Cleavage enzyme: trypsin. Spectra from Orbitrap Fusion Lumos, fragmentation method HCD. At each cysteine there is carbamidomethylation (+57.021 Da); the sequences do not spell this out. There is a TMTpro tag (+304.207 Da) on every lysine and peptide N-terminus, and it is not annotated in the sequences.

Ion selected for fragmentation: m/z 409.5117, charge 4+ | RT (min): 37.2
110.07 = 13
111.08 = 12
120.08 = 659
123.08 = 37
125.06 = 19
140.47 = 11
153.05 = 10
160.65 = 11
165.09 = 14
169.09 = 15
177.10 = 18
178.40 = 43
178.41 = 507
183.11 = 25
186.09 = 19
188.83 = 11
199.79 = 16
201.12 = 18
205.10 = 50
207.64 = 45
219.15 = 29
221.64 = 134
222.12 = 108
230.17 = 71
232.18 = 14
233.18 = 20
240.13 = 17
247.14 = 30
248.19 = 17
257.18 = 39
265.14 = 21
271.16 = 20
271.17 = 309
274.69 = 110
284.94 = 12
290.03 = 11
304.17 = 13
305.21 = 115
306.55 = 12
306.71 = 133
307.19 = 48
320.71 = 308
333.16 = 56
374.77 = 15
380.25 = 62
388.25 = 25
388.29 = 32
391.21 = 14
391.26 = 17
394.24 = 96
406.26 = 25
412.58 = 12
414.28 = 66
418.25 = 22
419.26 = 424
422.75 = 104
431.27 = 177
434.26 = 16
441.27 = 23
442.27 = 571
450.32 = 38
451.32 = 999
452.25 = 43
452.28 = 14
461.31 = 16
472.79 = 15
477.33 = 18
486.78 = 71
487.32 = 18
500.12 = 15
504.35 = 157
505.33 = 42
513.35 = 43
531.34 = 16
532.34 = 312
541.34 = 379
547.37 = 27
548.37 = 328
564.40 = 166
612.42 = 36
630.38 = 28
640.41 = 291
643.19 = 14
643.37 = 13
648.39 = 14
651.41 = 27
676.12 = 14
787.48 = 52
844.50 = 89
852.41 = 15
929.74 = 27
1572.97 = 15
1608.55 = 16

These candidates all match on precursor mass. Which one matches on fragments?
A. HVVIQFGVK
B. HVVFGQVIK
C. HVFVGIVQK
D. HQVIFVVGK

It is B, HVVFGQVIK. The matched b and y ions number 8 for A, 13 for B, 9 for C and 3 for D.

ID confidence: high
Assigned peaks:
  451.32 y1
  120.08 imm(F)
  442.27 b1
  541.34 b2
  271.17 b2^2+
  320.71 b3^2+
  640.41 b3
  564.40 y2
  221.64 b1^2+
  305.21 cleaved tag
  422.75 b5^2+
  394.24 b4^2+
  844.50 b5
  486.78 b6^2+
  414.28 a1
  333.16 internal-FGQ
  787.48 b4
  205.10 internal-FG
  513.35 a2
  612.42 a3
  247.14 internal-VF
  219.15 internal-VF-CO
  186.09 internal-GQ
  177.10 internal-FG-CO
  304.17 internal-VFG
  110.07 imm(H)